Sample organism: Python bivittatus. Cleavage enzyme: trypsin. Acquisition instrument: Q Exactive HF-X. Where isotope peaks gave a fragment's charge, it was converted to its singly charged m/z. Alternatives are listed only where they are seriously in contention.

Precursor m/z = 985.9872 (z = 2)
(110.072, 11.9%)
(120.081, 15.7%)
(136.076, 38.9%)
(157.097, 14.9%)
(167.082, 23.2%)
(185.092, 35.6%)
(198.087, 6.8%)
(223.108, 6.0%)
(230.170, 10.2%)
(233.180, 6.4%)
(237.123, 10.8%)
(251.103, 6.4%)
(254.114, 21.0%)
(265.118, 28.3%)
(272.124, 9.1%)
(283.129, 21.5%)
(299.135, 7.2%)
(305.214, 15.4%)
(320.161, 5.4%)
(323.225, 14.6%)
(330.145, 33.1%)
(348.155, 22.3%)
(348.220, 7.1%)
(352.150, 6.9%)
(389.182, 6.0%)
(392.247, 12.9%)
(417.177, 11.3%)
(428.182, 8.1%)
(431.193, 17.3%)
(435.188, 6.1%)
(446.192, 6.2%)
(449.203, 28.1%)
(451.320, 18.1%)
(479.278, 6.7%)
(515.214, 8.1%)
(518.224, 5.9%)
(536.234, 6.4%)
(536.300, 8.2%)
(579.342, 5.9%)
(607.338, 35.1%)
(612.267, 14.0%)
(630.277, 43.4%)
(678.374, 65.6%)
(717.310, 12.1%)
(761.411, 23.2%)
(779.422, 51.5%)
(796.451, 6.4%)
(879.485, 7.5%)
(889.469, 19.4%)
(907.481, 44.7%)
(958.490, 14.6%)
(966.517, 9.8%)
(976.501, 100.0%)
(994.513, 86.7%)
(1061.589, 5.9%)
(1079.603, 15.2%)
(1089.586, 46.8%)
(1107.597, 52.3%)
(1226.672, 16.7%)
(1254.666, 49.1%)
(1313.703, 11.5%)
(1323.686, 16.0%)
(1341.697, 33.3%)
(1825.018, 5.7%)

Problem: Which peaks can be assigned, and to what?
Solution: 283.13 = y(2) +TY; 446.19 = y(3) +Y; 630.28 = y(5) +PS; 717.31 = y(6) +S; 392.25 = b(1) +[TMTpro]-S; 479.28 = b(2) +S; 536.30 = b(3) +G; 607.34 = b(4) +A; 678.37 = b(5) +A; 779.42 = b(6) +T; 907.48 = b(7) +Q; 994.51 = b(8) +S; 1107.60 = b(9) +L; 1254.67 = b(10) +F; 1341.70 = b(11) +S; 265.12 = y(2)-18; 428.18 = y(3)-18; 515.21 = y(4)-18; 612.27 = y(5)-18; 761.41 = b(6)-18; 889.47 = b(7)-18; 976.50 = b(8)-18; 1089.59 = b(9)-18; 1323.69 = b(11)-18; 579.34 = a(4); 879.49 = a(7); 966.52 = a(8); 1079.60 = a(9); 1226.67 = a(10); 1313.70 = a(11); 157.10 = int SP-28; 167.08 = int SP-18; 185.09 = int SP; 223.11 = int SY-28; 251.10 = int SY; 254.11 = int SPS-18; 272.12 = int SPS; 330.15 = int PSY-18; 348.16 = int PSY; 352.15 = int SYT; 435.19 = int SPSY; 449.20 = int PSYT; 120.08 = imm(F); 136.08 = imm(Y); 305.21 = whole tag

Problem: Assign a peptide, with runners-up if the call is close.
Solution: [TMTpro]-SSGAATQSLFSPSYTY
Confidence: 99%

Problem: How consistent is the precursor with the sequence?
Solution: m/z (calc) = 985.9870; error = +0.2 ppm.

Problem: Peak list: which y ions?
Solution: y2, y3, y5 and y6.

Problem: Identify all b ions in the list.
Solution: b1, b2, b3, b4, b5, b6, b7, b8, b9, b10 and b11.

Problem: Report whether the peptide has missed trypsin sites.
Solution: No missed cleavages.